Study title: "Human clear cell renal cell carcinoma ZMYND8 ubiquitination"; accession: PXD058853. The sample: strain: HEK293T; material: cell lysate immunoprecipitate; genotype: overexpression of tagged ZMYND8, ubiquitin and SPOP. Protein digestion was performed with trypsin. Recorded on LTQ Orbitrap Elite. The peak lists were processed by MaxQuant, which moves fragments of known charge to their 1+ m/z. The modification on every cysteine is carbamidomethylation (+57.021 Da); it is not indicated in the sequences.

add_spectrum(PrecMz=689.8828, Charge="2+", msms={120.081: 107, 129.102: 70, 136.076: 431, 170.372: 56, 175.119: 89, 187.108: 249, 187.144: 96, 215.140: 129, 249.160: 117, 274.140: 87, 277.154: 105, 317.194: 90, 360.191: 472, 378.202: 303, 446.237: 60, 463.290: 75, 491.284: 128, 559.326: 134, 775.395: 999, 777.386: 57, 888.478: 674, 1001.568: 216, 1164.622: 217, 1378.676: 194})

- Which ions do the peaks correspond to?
  175.119 is y1; 317.194 is y3; 446.237 is y4; 559.326 is y5; 775.395 is y7; 888.478 is y8; 1001.568 is y9; 1164.622 is y10; 215.140 is b2; 378.202 is b3; 491.284 is b4; 360.191 is b3-H2O; 187.144 is a2; 463.290 is a4; 249.160 is YL-CO internal; 277.154 is YL internal; 136.076 is imm. Y

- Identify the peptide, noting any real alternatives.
  LTYLISELEAAR - near certain, 99%